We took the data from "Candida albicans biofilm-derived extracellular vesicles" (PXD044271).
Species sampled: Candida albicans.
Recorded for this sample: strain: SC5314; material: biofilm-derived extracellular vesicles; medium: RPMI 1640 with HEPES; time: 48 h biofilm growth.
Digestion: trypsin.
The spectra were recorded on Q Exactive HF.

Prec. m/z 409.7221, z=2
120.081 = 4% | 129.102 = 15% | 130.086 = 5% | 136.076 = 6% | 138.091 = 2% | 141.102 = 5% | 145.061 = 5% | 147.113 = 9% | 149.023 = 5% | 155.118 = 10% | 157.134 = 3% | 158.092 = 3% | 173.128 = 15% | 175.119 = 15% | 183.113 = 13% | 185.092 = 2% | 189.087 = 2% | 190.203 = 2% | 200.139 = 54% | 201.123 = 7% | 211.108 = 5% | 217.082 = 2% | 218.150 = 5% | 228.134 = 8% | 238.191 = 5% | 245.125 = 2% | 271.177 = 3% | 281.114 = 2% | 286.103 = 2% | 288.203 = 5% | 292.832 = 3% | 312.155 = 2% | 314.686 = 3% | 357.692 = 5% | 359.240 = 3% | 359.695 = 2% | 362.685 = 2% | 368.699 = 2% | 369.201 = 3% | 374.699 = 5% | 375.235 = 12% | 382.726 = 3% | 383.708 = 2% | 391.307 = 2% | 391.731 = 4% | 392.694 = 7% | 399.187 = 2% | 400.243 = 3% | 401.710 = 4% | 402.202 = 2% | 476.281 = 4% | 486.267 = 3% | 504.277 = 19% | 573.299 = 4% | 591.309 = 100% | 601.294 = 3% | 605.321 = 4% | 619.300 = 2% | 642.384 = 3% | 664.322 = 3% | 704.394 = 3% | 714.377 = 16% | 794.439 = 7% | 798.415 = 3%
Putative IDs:
- NLSESLR, 50%
- NISESLR, 50%
I/L variants: identical fragment masses.
Labelled peaks for the first candidate: {"y1": 175.12, "y2": 288.20, "y3": 375.24, "y4": 504.28, "y5": 591.31, "y6": 704.39, "b2": 228.13, "y1-NH3": 158.09, "y2-NH3": 271.18, "y4-H2O": 486.27, "y5-H2O": 573.30, "b2-NH3": 211.11, "a2": 200.14, "internal LS-CO": 173.13, "internal LS-H2O": 183.11, "internal SE-CO": 189.09, "internal LS": 201.12, "internal SE": 217.08}